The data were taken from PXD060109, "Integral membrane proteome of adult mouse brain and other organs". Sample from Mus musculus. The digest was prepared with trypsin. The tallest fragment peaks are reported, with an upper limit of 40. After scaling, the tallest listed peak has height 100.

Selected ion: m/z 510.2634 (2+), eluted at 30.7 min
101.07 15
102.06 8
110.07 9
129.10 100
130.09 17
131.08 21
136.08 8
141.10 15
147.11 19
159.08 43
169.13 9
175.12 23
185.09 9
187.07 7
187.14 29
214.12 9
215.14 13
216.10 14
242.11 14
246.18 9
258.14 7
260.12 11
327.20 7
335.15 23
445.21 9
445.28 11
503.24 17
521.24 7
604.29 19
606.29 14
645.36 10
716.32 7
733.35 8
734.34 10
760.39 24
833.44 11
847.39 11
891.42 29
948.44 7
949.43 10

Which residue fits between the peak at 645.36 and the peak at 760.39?
The gap is 115.03, which matches aspartate (D), residue mass 115.03.

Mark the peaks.
immonium Q 101.07
immonium E 102.06
y1-H2O 129.10
y1-NH3 130.09
y1 147.11
y2-NH3 258.14
y4 445.28
y6 645.36
y7 760.39
y8 891.42

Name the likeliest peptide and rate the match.
KMDAELGQK, probability 0.99

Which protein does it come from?
T-cell surface glycoprotein CD8 alpha chain (Cd8a, P01731), residues 40 to 48; number of other genes with the same peptide: 1.

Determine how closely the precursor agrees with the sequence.
A theoretical m/z of 510.2631 puts the error at +0.5 ppm.

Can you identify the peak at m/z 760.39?
m/z 760.39 is y7: the last 7 residues (DAELGQK), charge 1+.